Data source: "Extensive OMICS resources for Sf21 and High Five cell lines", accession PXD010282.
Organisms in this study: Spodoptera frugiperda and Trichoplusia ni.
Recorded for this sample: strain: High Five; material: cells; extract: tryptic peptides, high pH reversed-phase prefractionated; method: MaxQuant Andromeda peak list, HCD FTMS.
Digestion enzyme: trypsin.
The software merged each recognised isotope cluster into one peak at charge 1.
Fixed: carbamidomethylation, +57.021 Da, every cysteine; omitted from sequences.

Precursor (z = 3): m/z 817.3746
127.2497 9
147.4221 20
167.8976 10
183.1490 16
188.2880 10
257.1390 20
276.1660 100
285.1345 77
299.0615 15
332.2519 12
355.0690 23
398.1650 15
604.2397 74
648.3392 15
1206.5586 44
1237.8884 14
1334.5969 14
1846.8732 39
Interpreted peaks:
y2 +TR: 276.1660
y10: 1206.5586
y16: 1846.8732
b2 +HF: 285.1345
b5 +MGM: 604.2397
b3-H2O: 398.1650
a2: 257.1390
Candidate: HFMGMPISTNQDSENIKEDTR
Chance of being right: 0.90
Formula: C101H160N30O37S2; Error: +0.7 ppm; Matched intensity: 70%; Backbone bonds with an ion: 4 of 20; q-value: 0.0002; Source protein: FIT family protein CG10671 (LOC113495748, A0A7E5VQ57); Residues: 342-362; Organism: Trichoplusia ni; Stretches of unproven order: H1-F2, M3-M5, P6-Q11, D12-D19, T20-R21